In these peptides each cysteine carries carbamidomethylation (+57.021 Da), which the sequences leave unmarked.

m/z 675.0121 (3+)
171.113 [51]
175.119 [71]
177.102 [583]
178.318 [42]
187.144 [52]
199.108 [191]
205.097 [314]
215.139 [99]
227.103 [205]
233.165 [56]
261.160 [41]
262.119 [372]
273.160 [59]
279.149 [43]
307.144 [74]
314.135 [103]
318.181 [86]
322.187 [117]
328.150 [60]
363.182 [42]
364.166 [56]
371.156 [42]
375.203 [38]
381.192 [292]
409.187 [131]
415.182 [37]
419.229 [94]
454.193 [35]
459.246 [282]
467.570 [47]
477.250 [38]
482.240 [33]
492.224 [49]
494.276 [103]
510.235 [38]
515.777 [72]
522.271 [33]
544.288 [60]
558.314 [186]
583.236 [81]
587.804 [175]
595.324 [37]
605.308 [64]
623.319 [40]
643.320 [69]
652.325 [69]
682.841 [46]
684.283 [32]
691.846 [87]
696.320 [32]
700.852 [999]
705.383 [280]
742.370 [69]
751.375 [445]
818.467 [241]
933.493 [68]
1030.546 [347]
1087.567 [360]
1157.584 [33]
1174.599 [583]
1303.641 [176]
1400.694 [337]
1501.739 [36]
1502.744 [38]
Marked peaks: y12++ 700.85 | a2+ 177.10 | y10+ 1174.60 | y13++ 751.38 | b3+ 262.12 | y9+ 1087.57 | y8+ 1030.55 | y12+ 1400.69 | b2+ 205.10 | a4+ 381.19 | y3+ 459.25 | y5+ 705.38 | y6+ 818.47 | internal PE 227.10 | internal TP 199.11 | y4+ 558.31 | y11+ 1303.64 | y10++ 587.80 | b4+ 409.19 | y2+ 322.19 | internal PES 314.14 | a5+ 494.28 | internal IT 215.14 | internal GFIT 419.23 | y12-H2O++ 691.85 | internal GFI 318.18 | internal PESGPD 583.24 | y8++ 515.78 | y1+ 175.12 | y13-H2O++ 742.37 | y11++ 652.33 | y11-H2O++ 643.32 | y7+ 933.49 | b6-H2O+ 605.31 | y9++ 544.29 | internal TPE 328.15 | internal FI-CO 233.17 | internal IT-CO 187.14 | internal TP-CO 171.11 | internal PESG 371.16 | internal FI 261.16 | b6+ 623.32 | y13+ isotope 1502.74 | a6+ 595.32 | internal TPES 415.18 | y13+ 1501.74 | b5+ 522.27 | y10-NH3+ 1157.58
Peptide: GFGFITPESGPDLFVHFR
Certainty: 0.90
Modifications: none
Chemical formula: C97H135N23O25
Monoisotopic mass: 2021.9999 Da
Precursor mass error: +7.2 ppm
Explained intensity: 92%
Backbone bonds with an ion: 16 of 17
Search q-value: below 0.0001
Measured neutral mass: 2022.014 Da
Residues the ladder does not order: G1-F2

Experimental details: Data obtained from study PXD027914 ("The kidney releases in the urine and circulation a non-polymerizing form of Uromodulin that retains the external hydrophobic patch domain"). The sample: organism: Homo sapiens; method: Orbitrap Fusion Lumos, trypsin digest, EThcD. The peptides come from proteins digested with trypsin. Fragmentation was carried out by HCD.